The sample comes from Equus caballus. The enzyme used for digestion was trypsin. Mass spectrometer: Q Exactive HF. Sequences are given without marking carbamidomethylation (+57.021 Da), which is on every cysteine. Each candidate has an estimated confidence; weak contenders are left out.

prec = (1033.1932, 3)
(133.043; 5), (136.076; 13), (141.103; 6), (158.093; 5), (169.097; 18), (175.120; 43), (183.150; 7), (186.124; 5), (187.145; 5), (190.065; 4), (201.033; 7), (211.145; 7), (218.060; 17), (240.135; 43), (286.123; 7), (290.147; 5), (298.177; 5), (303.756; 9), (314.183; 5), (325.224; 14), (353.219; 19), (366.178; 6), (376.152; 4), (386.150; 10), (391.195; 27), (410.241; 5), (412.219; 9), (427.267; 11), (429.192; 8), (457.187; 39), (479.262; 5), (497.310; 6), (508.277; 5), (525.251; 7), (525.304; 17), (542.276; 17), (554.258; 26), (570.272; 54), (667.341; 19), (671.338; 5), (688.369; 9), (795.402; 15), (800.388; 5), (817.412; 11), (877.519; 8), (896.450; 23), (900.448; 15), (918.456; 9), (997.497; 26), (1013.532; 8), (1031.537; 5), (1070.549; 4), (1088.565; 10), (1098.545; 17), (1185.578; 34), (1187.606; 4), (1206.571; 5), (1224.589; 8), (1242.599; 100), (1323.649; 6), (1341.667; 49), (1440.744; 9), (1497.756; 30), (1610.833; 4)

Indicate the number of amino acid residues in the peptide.
Length: 29 residues.

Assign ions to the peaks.
imm C(cam) 133.043, imm Y 136.076, internal-PA-CO 141.103, y1-NH3 158.093, internal-PA 169.097, y1 175.120, internal-LP-CO 183.150, a2 190.065, internal-LP 211.145, b2 218.060, internal-PAA 240.135, y2 290.147, internal-PLS 298.177, internal-PAAL 353.219, b4 386.150, y3 391.195, internal-PLSN 412.219, a5 429.192, b5 457.187, internal-PLSNL 525.304, a6 542.276, y4 554.258, b6 570.272, y5 667.341, y12++ 671.338, internal-PLSNLY 688.369, y6 795.402, y7 896.450, y8 997.497, y9 1098.545, y10 1185.578, y11-H2O 1224.589, y11 1242.599, y12-H2O 1323.649, y12 1341.667, y13 1440.744, y14 1497.756, y15 1610.833

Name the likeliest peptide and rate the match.
GCPAALPLSNLYETLGVVGSTTTQLYTDR
Reliability: 99%
Alternative assignments: -

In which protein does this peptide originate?
Transforming growth factor-beta-induced protein ig-h3 (TGFBI, F6UMQ4), residues 96 to 124.